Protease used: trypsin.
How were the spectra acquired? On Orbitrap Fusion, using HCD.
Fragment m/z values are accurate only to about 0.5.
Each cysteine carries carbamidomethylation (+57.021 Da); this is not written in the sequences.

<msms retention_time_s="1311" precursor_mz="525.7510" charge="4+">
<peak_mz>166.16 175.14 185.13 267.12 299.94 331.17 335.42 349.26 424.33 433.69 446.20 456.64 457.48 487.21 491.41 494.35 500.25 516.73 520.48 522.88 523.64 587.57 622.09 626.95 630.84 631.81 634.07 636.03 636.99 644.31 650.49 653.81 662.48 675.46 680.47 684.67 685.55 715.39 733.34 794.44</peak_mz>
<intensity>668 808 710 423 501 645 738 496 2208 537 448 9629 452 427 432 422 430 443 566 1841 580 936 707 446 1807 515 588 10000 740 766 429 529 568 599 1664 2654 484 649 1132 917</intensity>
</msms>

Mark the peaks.
175.14 y1; 446.20 y3; 487.21 y8++; 522.88 y9++; 587.57 y10++; 636.03 y11++; 424.33 y11+++; 684.67 y12++; 456.64 y12+++; 733.34 b7; 644.31 b6-H2O; 715.39 b7-H2O

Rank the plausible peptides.
SKDETTAPPEAPVSEDDRR
Match probability: 99%

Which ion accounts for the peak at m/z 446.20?
The signal at m/z 446.20 is annotated y3: the last 3 residues (DRR), charge 1+.

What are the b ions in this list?
b7.

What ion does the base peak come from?
It is y11++ at m/z 636.03: the last 11 residues (PEAPVSEDDRR), charge 2+.

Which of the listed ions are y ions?
y1, y3, y8, y9, y10, y11 and y12.